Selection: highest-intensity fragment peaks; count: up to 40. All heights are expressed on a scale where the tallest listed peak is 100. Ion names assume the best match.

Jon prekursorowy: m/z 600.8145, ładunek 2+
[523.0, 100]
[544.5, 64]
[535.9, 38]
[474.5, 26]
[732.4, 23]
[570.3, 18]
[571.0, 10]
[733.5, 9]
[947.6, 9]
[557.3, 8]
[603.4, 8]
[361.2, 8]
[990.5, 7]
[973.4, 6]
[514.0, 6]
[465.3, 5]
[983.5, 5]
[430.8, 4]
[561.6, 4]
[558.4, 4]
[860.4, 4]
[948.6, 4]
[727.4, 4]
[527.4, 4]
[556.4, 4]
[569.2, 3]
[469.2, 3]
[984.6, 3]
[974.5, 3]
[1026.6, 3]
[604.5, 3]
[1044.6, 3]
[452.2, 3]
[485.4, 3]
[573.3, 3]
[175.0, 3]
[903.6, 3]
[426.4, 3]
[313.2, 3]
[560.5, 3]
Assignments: nothing assigned
Peptide matches: unknown

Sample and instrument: The study covers Triticum aestivum and [Pennisetum] glaucum subsp. monodii. The sample: extract: total protein, SDS-PAGE pre-fractionated, in-gel tryptic digest. The digest was prepared with trypsin. Fragmentation was carried out by CID, with LTQ Orbitrap Elite as the instrument. Fragment masses are of low resolution, good to about 0.5 m/z.